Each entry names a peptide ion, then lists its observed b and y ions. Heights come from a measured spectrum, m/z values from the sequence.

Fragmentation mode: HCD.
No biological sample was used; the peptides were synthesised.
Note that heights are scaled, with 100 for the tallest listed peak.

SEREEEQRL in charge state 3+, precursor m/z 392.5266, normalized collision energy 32
132.102(12) "y1"
187.095(3) "b3++"
217.082(13) "b2"
251.616(3) "b4++"
288.203(29) "y2"
316.138(3) "b5++"
373.183(29) "b3"
416.262(100) "y3"
480.249(72) "y7++"
502.226(30) "b4"
544.770(64) "y8++"
545.304(58) "y4"
631.268(35) "b5"
674.347(9) "y5"
760.311(5) "b6"
803.389(12) "y6"

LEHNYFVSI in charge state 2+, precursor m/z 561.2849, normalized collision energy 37
110.071(27) "imm(H)"
132.102(64) "y1"
219.134(100) "y2"
243.134(2) "b2"
318.202(1) "y3"
380.193(36) "b3"
494.236(40) "b4"
657.299(51) "b5"
804.367(34) "b6"
903.436(4) "b7"

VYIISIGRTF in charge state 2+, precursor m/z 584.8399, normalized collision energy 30
263.139(100) "b2"
376.223(34) "b3"
423.235(5) "y3"
480.257(33) "y4"
489.307(3) "b4"
576.339(3) "b5"
593.341(20) "y5"
680.373(90) "y6"
793.457(80) "y7"
906.541(63) "y8"
1069.604(8) "y9"

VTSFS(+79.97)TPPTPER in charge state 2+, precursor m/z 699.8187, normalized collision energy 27
201.123(19) "b2"
348.687(9) "y6++"
401.214(34) "y3"
435.224(3) "b4"
502.262(3) "y4"
556.245(3) "y9++"
599.315(15) "y5"
650.284(3) "y11++"
696.367(100) "y6"
797.415(15) "y7"
964.414(13) "y8"
1111.482(3) "y9"
1198.514(10) "y10"

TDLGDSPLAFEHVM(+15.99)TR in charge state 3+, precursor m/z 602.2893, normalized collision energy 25
217.082(32) "b2"
330.166(7) "b3"
387.187(2) "b4"
423.202(3) "y3"
468.224(2) "y7++"
502.214(2) "b5"
503.742(3) "y8++"
522.270(2) "y4"
560.284(2) "y9++"
608.811(30) "y10++"
652.327(33) "y11++"
659.329(4) "y5"
709.840(23) "y12++"
738.351(100) "y13++"
788.372(4) "y6"
794.893(69) "y14++"
852.406(9) "y15++"
935.440(8) "y7"
1006.477(4) "y8"
1216.614(2) "y10"

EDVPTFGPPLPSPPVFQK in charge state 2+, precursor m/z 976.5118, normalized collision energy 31
147.113(8) "y1"
245.077(28) "b2"
275.171(6) "y2"
344.145(12) "b3"
422.240(21) "y3"
441.198(2) "b4"
521.308(3) "y4"
542.246(2) "b5"
603.848(55) "y11++"
618.361(10) "y5"
632.358(3) "y12++"
689.314(4) "b6"
705.893(3) "y13++"
715.414(100) "y6"
746.336(6) "b7"
802.446(8) "y7"
804.943(24) "y15++"
854.477(3) "y16++"
899.499(82) "y8"
1012.583(8) "y9"
1053.525(2) "b10"
1109.635(25) "y10"
1206.688(82) "y11"
1263.710(69) "y12"
1410.778(14) "y13"
1511.826(3) "y14"
1608.878(8) "y15"